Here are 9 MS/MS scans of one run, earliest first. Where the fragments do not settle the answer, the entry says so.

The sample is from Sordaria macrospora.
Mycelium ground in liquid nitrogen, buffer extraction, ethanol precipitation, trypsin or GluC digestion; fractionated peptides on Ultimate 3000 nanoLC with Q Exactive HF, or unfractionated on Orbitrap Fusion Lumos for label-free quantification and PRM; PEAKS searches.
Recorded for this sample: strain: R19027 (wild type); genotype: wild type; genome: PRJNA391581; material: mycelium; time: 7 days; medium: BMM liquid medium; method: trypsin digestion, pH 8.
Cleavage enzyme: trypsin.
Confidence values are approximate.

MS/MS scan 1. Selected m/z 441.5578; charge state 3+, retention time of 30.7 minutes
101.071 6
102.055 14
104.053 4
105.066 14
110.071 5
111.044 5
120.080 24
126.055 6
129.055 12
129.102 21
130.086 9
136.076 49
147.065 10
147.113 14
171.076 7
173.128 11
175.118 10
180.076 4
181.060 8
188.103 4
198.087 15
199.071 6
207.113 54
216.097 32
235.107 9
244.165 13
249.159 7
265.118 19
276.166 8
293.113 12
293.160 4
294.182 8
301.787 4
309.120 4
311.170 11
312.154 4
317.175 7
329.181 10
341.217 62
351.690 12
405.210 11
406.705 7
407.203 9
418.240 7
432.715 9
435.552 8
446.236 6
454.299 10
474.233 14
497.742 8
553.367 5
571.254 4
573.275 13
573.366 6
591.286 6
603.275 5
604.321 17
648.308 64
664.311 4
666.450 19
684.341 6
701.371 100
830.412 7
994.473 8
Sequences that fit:
#1 QSIYEPWRDK with an M+1 precursor | confident, 99%
Peaks accounted for: y(5) at 701.371 | imm(Y) at 136.076 | b(2) at 216.097 | y(1)-H2O at 129.102 | y(4) at 604.321 | b(2)-H2O at 198.087 | b(4)-H2O at 474.233 | y(1) at 147.113 | imm(E) at 102.055 | b(3)-H2O at 311.170 | b(3) at 329.181 | y(1)-NH3 at 130.086 | y(6)-H2O++ M+1 at 407.203 | y(3) at 418.240 | y(6)-H2O++ at 406.705 | y(6) at 830.412 | a(1) at 101.071 | y(5)-NH3 at 684.341 | b(2)-NH3 at 199.071 | b(5)-H2O at 603.275 | a(2) at 188.103 | b(3)-NH3 at 312.154

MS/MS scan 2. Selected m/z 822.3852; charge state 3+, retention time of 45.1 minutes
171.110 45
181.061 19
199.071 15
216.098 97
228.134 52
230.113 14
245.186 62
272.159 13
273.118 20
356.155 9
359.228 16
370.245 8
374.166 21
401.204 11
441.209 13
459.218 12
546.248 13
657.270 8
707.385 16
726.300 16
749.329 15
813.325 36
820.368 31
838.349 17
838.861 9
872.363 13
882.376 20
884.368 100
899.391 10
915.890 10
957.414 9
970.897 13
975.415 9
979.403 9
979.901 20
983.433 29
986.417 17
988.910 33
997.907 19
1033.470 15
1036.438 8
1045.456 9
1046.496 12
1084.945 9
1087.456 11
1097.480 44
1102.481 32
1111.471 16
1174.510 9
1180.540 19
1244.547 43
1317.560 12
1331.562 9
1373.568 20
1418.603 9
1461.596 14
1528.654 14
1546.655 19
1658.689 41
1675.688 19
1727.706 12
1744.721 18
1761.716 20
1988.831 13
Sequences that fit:
#1 SQGTSQTSSSHTQTQESSSGLGGLL | fairly confident, 90%
Peaks accounted for: b(2) at 216.098 | y(2) at 245.186 | int. GLG at 228.134 | b(16)-NH3 at 1658.689 | b(20)-NH3++ at 988.910 | b(23)-NH3++ at 1102.481 | b(4) at 374.166 | b(3) at 273.118 | b(15) at 1546.655 | b(16) at 1675.688 | y(24)-H2O++ at 1180.540 | b(17)-H2O at 1744.721 | b(16)++ at 838.349 | y(4) at 359.228 | b(2)-NH3 at 199.071 | b(15)-H2O at 1528.654 | int. TQTQ at 459.218 | b(13) at 1317.560 | y(21)++ at 1046.496 | b(14) at 1418.603 | b(4)-H2O at 356.155 | b(21)-NH3++ at 1045.456

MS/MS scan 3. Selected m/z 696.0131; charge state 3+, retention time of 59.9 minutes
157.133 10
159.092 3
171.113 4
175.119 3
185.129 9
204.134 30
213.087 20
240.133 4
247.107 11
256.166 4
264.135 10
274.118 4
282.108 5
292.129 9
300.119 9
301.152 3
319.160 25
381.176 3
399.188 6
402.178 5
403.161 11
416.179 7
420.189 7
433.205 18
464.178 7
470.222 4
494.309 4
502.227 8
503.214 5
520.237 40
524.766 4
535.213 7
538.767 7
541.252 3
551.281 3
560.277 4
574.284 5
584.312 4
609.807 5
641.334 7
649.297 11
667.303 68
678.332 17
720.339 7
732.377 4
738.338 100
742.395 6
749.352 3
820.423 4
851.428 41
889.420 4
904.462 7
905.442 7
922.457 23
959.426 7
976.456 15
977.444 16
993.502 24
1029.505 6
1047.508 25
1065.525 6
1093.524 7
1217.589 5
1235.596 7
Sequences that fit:
#1 QYQKFPDSVAALAFSNN(+0.98)GK | confident, 98%
Peaks accounted for: y(7) at 738.338 | y(6) at 667.303 | y(8) at 851.428 | y(5) at 520.237 | y(2) at 204.134 | y(3) at 319.160 | y(10) at 993.502 | y(9) at 922.457 | int. PD at 213.087 | y(4) at 433.205 | b(5)-NH3 at 678.332 | b(8)-NH3 at 977.444 | b(8)-H2O at 976.456 | b(3)-NH3 at 403.161 | y(6)-H2O at 649.297 | a(2) at 264.135 | int. AL-CO at 157.133 | b(2) at 292.129 | int. AL at 185.129 | int. PDS at 300.119 | y(5)-H2O at 502.227 | y(7)-H2O at 720.339 | b(11) at 1235.596 | int. FSNN(+0.98) at 464.178 | y(9)-H2O at 904.462 | y(4)-NH3 at 416.179 | b(3) at 420.189 | y(9)-NH3 at 905.442 | b(9) at 1093.524 | int. PDSV at 399.188 | b(3)-H2O at 402.178 | int. PDS-H2O at 282.108 | b(11)-H2O at 1217.589 | b(10)-NH3++ at 574.284 | y(5)-NH3 at 503.214 | b(2)-H2O at 274.118 | int. AAL at 256.166 | b(7)-H2O at 889.420 | int. VA at 171.113 | int. PDSVA at 470.222 | y(3)-H2O at 301.152

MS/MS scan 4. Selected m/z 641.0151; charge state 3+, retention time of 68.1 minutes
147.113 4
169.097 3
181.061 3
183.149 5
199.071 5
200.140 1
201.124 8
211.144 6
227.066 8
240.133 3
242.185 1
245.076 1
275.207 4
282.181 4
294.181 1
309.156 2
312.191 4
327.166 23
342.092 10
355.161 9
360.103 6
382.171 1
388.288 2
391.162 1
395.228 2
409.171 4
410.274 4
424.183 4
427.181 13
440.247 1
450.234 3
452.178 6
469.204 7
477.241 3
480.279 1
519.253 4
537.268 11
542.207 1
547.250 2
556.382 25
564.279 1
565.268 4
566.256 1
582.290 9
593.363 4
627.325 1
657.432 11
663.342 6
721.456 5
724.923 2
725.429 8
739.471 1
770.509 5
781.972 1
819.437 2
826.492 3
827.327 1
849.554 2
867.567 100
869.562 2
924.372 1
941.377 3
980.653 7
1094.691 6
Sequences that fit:
#1 EDDISN(-17.03)GLNLPLTPALKK | leaning, 70%
Peaks accounted for: y(8) at 867.567 | y(5) at 556.382 | y(6) at 657.432 | b(3)-H2O at 342.092 | int. ISN(-17.03)G at 355.161 | b(2)-H2O at 227.066 | int. IS at 201.124 | y(9) at 980.653 | b(3) at 360.103 | y(10) at 1094.691 | int. LP at 211.144 | int. LP-CO at 183.149 | y(7) at 770.509 | y(2) at 275.207 | int. PAL at 282.181 | y(1) at 147.113 | int. PALK at 410.274 | int. PLTPAL at 593.363 | int. PLT at 312.191 | int. PA at 169.097 | b(9) at 941.377 | y(3) at 388.288 | y(8)-H2O at 849.554 | y(14)++ at 724.923 | int. PLT-H2O at 294.181 | b(5)-H2O at 542.207 | int. LK at 242.185 | b(8) at 827.327 | b(2) at 245.076 | int. PLTPA at 480.279 | int. N(-17.03)GLN at 382.171 | b(9)-NH3 at 924.372

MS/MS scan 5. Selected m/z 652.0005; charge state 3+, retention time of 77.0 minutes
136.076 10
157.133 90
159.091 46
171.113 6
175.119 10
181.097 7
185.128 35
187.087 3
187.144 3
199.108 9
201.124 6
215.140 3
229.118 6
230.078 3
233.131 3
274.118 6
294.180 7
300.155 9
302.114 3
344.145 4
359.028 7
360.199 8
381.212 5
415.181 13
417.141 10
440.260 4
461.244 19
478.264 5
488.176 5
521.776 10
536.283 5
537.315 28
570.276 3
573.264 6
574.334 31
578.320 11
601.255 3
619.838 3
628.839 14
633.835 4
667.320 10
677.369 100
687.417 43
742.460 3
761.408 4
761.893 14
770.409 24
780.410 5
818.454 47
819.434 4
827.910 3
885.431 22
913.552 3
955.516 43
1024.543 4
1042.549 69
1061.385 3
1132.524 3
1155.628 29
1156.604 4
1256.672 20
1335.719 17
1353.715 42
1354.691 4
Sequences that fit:
#1 ALDDWPTLSHMILTGQR | confident, 99%
Peaks accounted for: y(12)++ at 677.369 | a(2) at 157.133 | y(9) at 1042.549 | y(7) at 818.454 | imm(W) at 159.091 | y(8) at 955.516 | y(6) at 687.417 | y(12) at 1353.715 | b(2) at 185.128 | y(5) at 574.334 | y(10) at 1155.628 | y(13)++ at 770.409 | y(15)++ at 885.431 | y(11) at 1256.672 | y(4) at 461.244 | y(12)-H2O at 1335.719 | y(11)++ at 628.839 | y(13)-NH3++ at 761.893 | b(4) at 415.181 | y(10)++ at 578.320 | int. PTLSHM at 667.320 | int. DDW at 417.141 | y(9)++ at 521.776 | y(1) at 175.119 | b(3) at 300.155 | int. PT at 199.108 | y(3) at 360.199 | int. PT-H2O at 181.097 | int. LS at 201.124 | int. DW-CO at 274.118 | int. PT-CO at 171.113 | a(5) at 573.264 | int. LD at 229.118 | int. PTLSH at 536.283 | y(8)++ at 478.264 | y(13)-H2O++ at 761.408 | int. LDD at 344.145 | y(9)-H2O at 1024.543 | int. TL-CO at 187.144 | int. TL at 215.140 | y(11)-H2O++ at 619.838 | int. DW at 302.114 | b(5) at 601.255 | y(14)++ at 827.910

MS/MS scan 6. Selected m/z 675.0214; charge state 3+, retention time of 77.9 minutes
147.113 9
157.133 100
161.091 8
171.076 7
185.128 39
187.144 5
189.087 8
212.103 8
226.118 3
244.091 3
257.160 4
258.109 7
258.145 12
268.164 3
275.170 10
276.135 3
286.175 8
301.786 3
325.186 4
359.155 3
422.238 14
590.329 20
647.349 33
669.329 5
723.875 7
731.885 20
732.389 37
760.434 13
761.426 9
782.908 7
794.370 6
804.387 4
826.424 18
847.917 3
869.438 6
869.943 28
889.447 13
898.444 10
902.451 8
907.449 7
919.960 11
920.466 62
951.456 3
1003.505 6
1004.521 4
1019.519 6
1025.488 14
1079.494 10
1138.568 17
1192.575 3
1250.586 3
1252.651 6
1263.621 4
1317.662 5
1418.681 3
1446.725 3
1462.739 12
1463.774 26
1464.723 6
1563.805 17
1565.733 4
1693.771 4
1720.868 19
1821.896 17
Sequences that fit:
#1 ALTSSTPNLLNELGPAFQK and a sodium ion in place of a proton (+21.982 Da), position not fixed by the fragments | fairly confident, 90%
Peaks accounted for: a(2) at 157.133 | b(2) at 185.128 | y(6) at 647.349 | y(13)++ at 731.885 | y(5) at 590.329 | y(16)-NH3 at 1720.868 | y(14) at 1563.805 | y(17)-NH3 at 1821.896 | y(10) at 1138.568 | y(9) at 1025.488 | y(3) at 422.238 | y(7) at 760.434 | y(13) at 1462.739 | y(2)-NH3 at 258.145 | y(17)++ at 919.960 | y(2) at 275.170 | y(1) at 147.113 | int. TS at 189.087 | b(3) at 286.175 | int. PN at 212.103 | int. TS-CO at 161.091 | int. TS-H2O at 171.076 | y(16)++ at 869.438 | int. PNL at 325.186 | y(2)-H2O at 257.160 | b(12) at 1263.621 | b(3)-H2O at 268.164 | int. GPA at 226.118 | int. FQ at 276.135

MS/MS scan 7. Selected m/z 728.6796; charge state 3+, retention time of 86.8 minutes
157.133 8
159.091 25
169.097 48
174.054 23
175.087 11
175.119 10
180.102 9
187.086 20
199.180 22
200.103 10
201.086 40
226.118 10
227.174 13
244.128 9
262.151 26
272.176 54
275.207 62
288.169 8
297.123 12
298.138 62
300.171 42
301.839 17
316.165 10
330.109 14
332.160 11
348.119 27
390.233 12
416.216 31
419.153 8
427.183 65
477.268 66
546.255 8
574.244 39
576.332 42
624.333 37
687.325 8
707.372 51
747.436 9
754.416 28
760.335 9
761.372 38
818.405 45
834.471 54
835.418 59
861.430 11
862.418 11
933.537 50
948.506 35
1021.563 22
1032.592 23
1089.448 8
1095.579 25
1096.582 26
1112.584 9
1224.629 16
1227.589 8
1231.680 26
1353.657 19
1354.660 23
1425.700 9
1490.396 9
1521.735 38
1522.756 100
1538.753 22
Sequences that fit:
#1 LWEAM(+31.99)PAEEFIQMVSDKK | tentative, 55%
#2 LW(+31.99)EAMPAEEFIQMVSDKK | doubtful, 25%
Same sequence; the site is what is uncertain.
Peaks accounted for for the first candidate: y(4) at 477.268 | int. PAEE at 427.183 | int. PAE at 298.138 | y(2) at 275.207 | y(7) at 835.418 | a(2) at 272.176 | y(6) at 707.372 | y(7)-NH3 at 818.405 | b(2) at 300.171 | y(5) at 576.332 | int. PAEEF at 574.244 | y(13) at 1521.735 | y(13)++ at 761.372 | y(8) at 948.506 | y(9) M+1 at 1096.582 | y(9) at 1095.579 | imm(W) at 159.091 | y(11) M+1 at 1354.660 | y(11) at 1353.657 | y(10) at 1224.629 | y(3) at 390.233 | b(6) at 760.335 | b(9) at 1089.448

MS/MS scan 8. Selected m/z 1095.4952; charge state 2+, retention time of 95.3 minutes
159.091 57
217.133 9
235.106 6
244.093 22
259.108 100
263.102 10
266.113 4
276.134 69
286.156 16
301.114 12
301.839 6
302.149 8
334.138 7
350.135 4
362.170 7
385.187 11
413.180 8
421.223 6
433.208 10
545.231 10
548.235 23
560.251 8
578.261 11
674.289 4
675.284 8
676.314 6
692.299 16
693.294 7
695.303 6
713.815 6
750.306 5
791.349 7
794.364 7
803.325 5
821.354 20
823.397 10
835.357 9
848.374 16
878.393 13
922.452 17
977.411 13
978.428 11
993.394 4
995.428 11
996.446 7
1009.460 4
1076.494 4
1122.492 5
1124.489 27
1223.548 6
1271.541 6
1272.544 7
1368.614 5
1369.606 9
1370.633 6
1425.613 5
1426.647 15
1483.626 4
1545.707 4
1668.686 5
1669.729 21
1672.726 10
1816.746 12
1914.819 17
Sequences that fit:
#1 DQGPFFEGDKPTYADFVWA | fairly confident, 90%
Peaks accounted for: y(2) at 276.134 | imm(W) at 159.091 | int. PTYAD at 548.235 | b(2) at 244.093 | b(7) at 821.354 | b(17) at 1914.819 | b(6) at 692.299 | b(3) at 301.114 | int. PFFEG at 578.261 | b(5) at 545.231 | int. PTYA at 433.208 | y(14)++ at 823.397 | int. GPF at 302.149 | b(6)-NH3 at 675.284 | int. FEG at 334.138 | int. PTY at 362.170 | int. PTYADF at 695.303 | y(12)-H2O++ at 676.314 | b(7)-H2O at 803.325 | b(15) at 1668.686 | b(6)-H2O at 674.289 | b(9) at 993.394 | int. YAD at 350.135

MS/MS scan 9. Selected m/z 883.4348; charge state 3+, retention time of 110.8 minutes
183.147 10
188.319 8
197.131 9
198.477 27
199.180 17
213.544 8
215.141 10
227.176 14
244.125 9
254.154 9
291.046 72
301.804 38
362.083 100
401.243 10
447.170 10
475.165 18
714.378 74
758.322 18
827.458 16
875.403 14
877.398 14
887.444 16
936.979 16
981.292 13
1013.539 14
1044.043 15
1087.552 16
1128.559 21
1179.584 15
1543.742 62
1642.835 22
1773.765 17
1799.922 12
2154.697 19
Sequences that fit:
#1 C(+39.99)M(+15.99)ALSTLVMVGETKDWLPELAER | fairly confident, 90%
Peaks accounted for: b(3) at 362.083 | y(6) at 714.378 | b(2) at 291.046 | y(14) at 1642.835 | y(9) at 1128.559 | b(7)-H2O at 758.322 | b(4) at 475.165 | y(19)++ at 1087.552 | y(7) at 827.458 | y(16)++ at 936.979 | y(15)++ at 887.444 | y(18)++ at 1044.043 | b(8) at 875.403 | y(8) at 1013.539 | a(4) at 447.170